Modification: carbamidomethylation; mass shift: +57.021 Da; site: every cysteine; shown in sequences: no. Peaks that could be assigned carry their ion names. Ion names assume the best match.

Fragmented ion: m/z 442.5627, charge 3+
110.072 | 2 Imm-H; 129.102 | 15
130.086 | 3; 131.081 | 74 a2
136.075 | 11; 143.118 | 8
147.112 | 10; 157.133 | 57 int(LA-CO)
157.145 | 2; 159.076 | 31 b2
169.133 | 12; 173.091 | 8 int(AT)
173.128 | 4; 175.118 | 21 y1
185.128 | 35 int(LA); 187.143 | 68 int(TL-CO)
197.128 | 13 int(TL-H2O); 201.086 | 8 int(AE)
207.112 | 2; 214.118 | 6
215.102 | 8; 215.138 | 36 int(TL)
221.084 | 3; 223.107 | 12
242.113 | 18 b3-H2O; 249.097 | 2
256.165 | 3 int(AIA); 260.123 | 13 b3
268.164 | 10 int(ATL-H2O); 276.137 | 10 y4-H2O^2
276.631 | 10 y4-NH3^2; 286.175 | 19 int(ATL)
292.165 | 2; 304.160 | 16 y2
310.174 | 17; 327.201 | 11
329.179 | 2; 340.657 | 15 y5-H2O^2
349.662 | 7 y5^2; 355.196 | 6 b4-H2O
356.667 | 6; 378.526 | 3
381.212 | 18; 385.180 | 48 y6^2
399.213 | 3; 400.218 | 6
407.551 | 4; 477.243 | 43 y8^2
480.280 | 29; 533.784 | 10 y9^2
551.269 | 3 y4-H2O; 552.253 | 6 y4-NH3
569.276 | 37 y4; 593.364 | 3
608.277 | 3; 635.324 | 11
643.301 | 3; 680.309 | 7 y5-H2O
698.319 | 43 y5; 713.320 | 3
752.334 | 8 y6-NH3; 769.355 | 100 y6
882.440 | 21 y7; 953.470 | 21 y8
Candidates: {"SATLAIAEQHER": "99%"}
Formula: C55H92N18O20 | Theoretical neutral mass: 1324.6735 Da | Precursor mass error: -5.5 ppm | Intensity explained: 79% | Protein: Docking protein 6 (DOK6, Q6PKX4) | Protein positions: 225-236 | Precursor neutral mass: 1324.666 Da | Stretches of unproven order: S1-A2, Q9-H10

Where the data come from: The analysed material came from Homo sapiens. The technique used to fragment the peptides was HCD.